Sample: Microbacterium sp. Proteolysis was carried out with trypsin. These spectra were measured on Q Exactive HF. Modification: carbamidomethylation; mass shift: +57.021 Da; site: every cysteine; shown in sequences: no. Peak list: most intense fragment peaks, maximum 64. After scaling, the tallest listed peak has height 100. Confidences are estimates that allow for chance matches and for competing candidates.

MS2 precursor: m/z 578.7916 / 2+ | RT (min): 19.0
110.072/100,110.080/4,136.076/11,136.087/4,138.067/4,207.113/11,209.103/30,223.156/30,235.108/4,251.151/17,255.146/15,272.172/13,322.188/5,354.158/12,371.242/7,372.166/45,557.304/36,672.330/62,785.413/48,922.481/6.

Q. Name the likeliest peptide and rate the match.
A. YAHIDGEVPR [confident]

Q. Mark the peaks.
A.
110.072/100 immonium H,110.080/4 n/a,136.076/11 immonium Y,136.087/4 n/a,138.067/4 n/a,207.113/11 a2,209.103/30 int(AH),223.156/30 int(HI-CO),235.108/4 b2,251.151/17 int(HI),255.146/15 y2-NH3,272.172/13 y2,322.188/5 int(AHI),354.158/12 b3-H2O,371.242/7 y3,372.166/45 b3,557.304/36 y5,672.330/62 y6,785.413/48 y7,922.481/6 y8.